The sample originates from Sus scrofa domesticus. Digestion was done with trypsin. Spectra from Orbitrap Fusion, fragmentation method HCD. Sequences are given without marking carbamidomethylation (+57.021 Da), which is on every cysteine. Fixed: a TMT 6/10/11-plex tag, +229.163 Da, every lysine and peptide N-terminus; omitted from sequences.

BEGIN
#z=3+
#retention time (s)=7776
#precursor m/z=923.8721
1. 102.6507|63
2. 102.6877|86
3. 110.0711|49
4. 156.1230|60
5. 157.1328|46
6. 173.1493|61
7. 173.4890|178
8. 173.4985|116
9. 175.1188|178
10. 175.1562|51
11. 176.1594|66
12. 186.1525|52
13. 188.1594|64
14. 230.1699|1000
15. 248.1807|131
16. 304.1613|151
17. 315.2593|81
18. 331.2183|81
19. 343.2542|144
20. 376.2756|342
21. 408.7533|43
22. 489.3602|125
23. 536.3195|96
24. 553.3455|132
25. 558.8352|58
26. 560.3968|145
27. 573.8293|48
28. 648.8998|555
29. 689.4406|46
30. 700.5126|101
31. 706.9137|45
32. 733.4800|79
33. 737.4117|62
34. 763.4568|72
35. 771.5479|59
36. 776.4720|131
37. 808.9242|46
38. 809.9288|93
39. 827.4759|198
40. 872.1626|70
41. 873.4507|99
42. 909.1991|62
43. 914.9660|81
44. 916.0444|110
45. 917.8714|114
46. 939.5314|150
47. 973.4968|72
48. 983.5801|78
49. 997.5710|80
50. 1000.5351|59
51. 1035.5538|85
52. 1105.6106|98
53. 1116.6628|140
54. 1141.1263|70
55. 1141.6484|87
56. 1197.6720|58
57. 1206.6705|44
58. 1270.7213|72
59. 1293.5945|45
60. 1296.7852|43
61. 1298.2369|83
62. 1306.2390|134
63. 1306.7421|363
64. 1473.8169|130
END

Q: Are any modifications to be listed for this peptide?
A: No, nothing to report.

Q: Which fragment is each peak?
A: intact tag 230.17; a1 315.26; b1 343.25; y1 376.28; y2 489.36; b6++ 558.84; y3 560.40; y7++ 648.90; y4 689.44; b2 700.51; b9++ 737.41; b3 771.55; y5 776.47; y10++ 827.48; b10++ 916.04; p-H2O+++ 917.87; y6 939.53; b11++ 997.57; y14++ 1035.55; b13++ 1105.61; b6 1116.66; b14++ 1141.13; b15++ 1197.67; y7 1296.79; b9 1473.82

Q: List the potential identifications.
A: {"LKATEDELDKYSEALK": 0.99}

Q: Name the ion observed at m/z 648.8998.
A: The peak at m/z 648.8998 comes from y7++, that is, the last 7 residues (KYSEALK), charge 2+.